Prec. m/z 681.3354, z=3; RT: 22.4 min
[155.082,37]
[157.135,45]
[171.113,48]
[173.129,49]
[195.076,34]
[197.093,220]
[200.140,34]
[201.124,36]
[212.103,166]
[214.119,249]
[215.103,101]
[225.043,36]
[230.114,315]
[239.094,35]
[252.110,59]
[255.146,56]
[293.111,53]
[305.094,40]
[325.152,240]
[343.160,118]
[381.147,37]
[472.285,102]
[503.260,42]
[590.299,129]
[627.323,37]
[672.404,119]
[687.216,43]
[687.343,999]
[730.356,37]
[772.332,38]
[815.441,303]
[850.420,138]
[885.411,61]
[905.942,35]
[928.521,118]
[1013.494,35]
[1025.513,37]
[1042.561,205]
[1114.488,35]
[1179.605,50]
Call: (ac)-ATQYEVEHNIKPSSSGPR, confident, 99%
Mods: acetylation on the N-terminus | Error: -1.0 ppm | Share of listed intensity explained: 75% | Bond coverage: 9 of 17 | Taxon: Sordaria macrospora | Precursor neutral mass: 2040.984 Da | Stretches of unproven order: A1-T2, Y4-E7, S14-R18
Fragment assignments: int GP = 155.082 | b2-H2O = 197.093 | int TQ-H2O = 212.103 | b2 = 215.103 | int TQ = 230.114 | int HN = 252.110 | y2-NH3 = 255.146 | int YE = 293.111 | b3-H2O = 325.152 | b3 = 343.160 | y5 = 503.260 | y6 = 590.299 | y7 = 687.343 | y8 = 815.441 | y15²⁺ = 850.420 | y16-NH3²⁺ = 905.942 | y9 = 928.521 | y10 = 1042.561 | b9 = 1114.488 | y11 = 1179.605

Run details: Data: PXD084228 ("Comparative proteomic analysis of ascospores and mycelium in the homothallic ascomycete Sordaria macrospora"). The sample was sourced from Sordaria macrospora. Recorded for this sample: genotype: wild type; medium: SWG medium. Digestion protease: trypsin. Spectra were acquired by HCD fragmentation; the instrument was Q Exactive HF.